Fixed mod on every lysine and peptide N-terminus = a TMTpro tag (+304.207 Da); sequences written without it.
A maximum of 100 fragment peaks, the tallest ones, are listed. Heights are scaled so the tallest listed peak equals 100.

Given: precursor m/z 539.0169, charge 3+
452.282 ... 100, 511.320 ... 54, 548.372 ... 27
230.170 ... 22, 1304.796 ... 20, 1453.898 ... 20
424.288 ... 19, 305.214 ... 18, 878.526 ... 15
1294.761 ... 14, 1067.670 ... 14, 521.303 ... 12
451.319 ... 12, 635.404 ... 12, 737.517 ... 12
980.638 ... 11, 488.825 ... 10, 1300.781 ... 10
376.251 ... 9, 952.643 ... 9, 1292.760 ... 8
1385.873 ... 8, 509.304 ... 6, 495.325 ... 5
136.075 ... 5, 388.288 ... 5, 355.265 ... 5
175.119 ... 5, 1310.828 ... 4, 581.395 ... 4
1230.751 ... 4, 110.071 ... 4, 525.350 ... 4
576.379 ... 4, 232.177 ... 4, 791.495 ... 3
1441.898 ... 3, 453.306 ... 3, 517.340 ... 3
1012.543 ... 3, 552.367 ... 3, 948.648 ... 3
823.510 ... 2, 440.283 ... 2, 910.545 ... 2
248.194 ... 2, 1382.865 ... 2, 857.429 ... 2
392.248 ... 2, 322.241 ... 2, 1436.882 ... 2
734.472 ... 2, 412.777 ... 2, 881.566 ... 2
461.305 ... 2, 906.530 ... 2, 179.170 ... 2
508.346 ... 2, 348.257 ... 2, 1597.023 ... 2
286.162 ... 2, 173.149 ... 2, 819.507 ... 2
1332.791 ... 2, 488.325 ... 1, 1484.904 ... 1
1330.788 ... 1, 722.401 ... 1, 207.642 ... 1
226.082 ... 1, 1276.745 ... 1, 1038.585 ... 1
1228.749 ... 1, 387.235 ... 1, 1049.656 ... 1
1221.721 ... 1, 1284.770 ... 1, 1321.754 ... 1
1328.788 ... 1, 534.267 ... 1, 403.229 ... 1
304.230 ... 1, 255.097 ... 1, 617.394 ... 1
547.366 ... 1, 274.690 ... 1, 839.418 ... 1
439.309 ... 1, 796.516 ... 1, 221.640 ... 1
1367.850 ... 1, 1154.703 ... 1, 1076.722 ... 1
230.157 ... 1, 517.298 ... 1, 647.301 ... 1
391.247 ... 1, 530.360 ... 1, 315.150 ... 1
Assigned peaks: y1 at 451.319, y2 at 548.372, y2(2+) at 274.690, y3 at 635.404, y4 at 734.472, y5 at 791.495, y6 at 878.526, b1 at 737.517, b2(2+) at 412.777, b3 at 881.566, b4 at 980.638, b5 at 1067.670, y2-18 at 530.360, y3-18 at 617.394, b5-18 at 1049.656, a4 at 952.643, tag ion at 305.214
Sequences that fit:
  KSGVSPK (near certain)
Elemental formula: C54[13C]21H130N12[15N]6O19; Matched intensity: 24%; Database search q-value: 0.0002; Source protein: Protein polybromo-1 (Pbrm1, Q8BSQ9); Protein's organism: Mus musculus; Observed mass: 1614.029 Da

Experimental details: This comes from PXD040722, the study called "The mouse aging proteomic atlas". Species sampled: Mus musculus. Sample details: strain: C57BL/6J; genotype: wild type; mixed in run: ages 6, 15, 24 and 30 months. Protease used: trypsin. Tandem mass spectra were obtained on Orbitrap Fusion Lumos.